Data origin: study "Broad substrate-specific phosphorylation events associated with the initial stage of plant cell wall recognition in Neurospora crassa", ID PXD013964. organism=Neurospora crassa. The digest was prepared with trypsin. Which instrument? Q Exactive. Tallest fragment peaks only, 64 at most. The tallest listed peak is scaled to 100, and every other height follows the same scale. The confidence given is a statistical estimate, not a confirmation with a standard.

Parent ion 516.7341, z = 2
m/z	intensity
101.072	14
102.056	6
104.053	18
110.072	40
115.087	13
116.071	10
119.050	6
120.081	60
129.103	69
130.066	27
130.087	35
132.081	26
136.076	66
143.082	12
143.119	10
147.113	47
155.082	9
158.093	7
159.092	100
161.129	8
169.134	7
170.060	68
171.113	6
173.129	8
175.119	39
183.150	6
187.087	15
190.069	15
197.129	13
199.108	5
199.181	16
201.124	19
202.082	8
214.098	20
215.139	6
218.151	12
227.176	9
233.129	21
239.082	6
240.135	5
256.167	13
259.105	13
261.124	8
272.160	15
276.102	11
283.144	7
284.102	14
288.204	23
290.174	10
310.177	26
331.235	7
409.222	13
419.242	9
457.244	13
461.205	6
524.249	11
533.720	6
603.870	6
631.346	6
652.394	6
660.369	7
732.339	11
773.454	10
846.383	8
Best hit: WNSGMFYK
Assignment confidence: near certain
Alternatives: none found
Elemental formula: C49H65N11O12S
Precursor error: +0.2 ppm
Source protein: Alpha-1,2-mannosyltransferase (NCU01388, Q1K6Z7)
Protein's organism: Neurospora crassa
Stretches of unproven order: S3-M5
Peak identities: {"147.113": "y1 +K", "310.177": "y2 +Y", "457.244": "y3 +F", "732.339": "y6 +SGM", "846.383": "y7 +N", "129.103": "y1-H2O", "130.087": "y1-NH3", "284.102": "b2-NH3", "259.105": "int NSG", "276.102": "int SGM", "104.053": "Imm-M", "120.081": "Imm-F", "136.076": "Imm-Y", "159.092": "Imm-W"}